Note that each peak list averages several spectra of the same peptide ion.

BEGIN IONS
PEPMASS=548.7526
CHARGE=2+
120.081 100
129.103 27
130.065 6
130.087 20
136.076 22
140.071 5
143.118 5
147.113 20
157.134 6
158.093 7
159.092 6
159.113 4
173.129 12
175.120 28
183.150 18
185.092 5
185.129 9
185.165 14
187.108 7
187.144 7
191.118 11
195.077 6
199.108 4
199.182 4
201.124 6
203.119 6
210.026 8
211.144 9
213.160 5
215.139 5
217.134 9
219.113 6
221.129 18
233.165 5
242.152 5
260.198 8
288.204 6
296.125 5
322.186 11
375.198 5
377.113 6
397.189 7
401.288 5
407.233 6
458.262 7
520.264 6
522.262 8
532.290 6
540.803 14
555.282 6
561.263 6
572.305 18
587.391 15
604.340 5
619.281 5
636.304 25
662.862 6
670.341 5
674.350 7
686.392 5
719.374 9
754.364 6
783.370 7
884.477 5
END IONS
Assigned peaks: {"120.081": "immonium F", "129.103": "y1-H2O", "130.087": "y1-NH3", "147.113": "y1", "185.092": "a2", "195.077": "b2-H2O", "260.198": "y2", "296.125": "b3-H2O", "377.113": "internal NDM[+15.9949]", "407.233": "y3", "458.262": "y4-CH4SO", "522.262": "y4", "572.305": "y5-CH4SO", "619.281": "y5-NH3", "636.304": "y5", "719.374": "y6-CH4SO", "783.370": "y6"}
Possible peptides:
* Q[-17.0265]TTFNDM[+15.9949]IK - near certain
Molecular formula: C47H73N11O17S
Theoretical neutral mass: 1095.4907 Da
Intensity explained: 42%
Bond coverage: 6 of 8
From protein: Purine nucleoside phosphorylase DeoD-type (deoD, P0ABP8)

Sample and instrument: Sample from Escherichia coli. Peptide fragmentation: HCD.